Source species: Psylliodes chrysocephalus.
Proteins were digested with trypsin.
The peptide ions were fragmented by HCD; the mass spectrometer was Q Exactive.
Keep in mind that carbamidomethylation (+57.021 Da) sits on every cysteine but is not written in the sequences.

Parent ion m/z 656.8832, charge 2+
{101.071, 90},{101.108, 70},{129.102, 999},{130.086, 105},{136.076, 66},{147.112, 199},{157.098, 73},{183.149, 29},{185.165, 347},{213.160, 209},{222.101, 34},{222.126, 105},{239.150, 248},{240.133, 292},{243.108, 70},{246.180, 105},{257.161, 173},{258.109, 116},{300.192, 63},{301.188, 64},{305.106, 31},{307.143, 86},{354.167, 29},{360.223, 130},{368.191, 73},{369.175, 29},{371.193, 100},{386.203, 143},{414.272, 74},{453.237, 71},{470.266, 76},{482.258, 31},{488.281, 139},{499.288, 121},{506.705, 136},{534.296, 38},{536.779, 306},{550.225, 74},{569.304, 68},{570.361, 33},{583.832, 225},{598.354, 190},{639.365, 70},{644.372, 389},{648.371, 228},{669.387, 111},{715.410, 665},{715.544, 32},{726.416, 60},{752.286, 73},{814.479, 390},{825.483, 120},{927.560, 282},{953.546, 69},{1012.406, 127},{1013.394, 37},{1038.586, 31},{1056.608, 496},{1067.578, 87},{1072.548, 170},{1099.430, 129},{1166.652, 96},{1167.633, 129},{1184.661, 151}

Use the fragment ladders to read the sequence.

In neutral form, the 2+ precursor at m/z 656.8832 has a mass of 1311.752 Da.

In the y series, reading runs from the C-terminus and begins at water plus a proton (19.018):
y1 147.112: +128.094 = K
y2 246.180: +99.068 = V
y3 360.223: +114.043 = N
y4 488.281: +128.058 = Q
y(n) 644.372: +156.091 = a gap (could be R, or G + V, in either order)
y(n) 715.410: +71.038 = A
y(n) 814.479: +99.069 = V
y(n) 927.560: +113.081 = L/I
y(n) 1056.608: +129.048 = E
y(n) 1184.661: +128.053 = Q
Gap from the last y ion to MH+: 128.10 = K

b series read N-terminus first; origin at a proton (1.007):
b2 257.161: +256.154 = a gap (could be K + Q, in either order)
b3 386.203: +129.042 = E
b4 499.288: +113.085 = L/I
b5 598.354: +99.066 = V
b6 669.387: +71.033 = A
b7 726.416: +57.029 = G
b8 825.483: +99.067 = V
b9 953.546: +128.063 = Q
b10 1067.578: +114.032 = N
b11 1166.652: +99.074 = V
Gap from the last b ion to MH+ - H2O: 128.10 = K

We match the spectrum to KQELVAGVQNVK, calculated mass 1311.751 Da. The steps do not tell L from I, so the letters chosen there are not shown by the ladders.

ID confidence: firm
Marked peaks:
147.112 → y1
246.180 → y2
360.223 → y3
488.281 → y4
644.372 → y6
715.410 → y7
814.479 → y8
927.560 → y9
1056.608 → y10
1184.661 → y11
257.161 → b2
386.203 → b3
499.288 → b4
598.354 → b5
669.387 → b6
726.416 → b7
825.483 → b8
953.546 → b9
1067.578 → b10
534.296 → b10^2
1166.652 → b11
583.832 → b11^2
129.102 → y1-H2O
130.086 → y1-NH3
1038.586 → y10-H2O
1167.633 → y11-NH3
239.150 → b2-H2O
240.133 → b2-NH3
368.191 → b3-H2O
369.175 → b3-NH3
482.258 → b4-NH3
101.108 → a1
570.361 → a5
648.371 → p-NH3^2
157.098 → int GV
243.108 → int QN
258.109 → int QE
371.193 → int QEL
101.071 → imm(Q)
Apparently also in the isolation window: VISPYNSEDCK [z=2] - b2 213.160, b3 300.192, y2 307.143, y6 752.286, y8 1012.406, y9 1099.430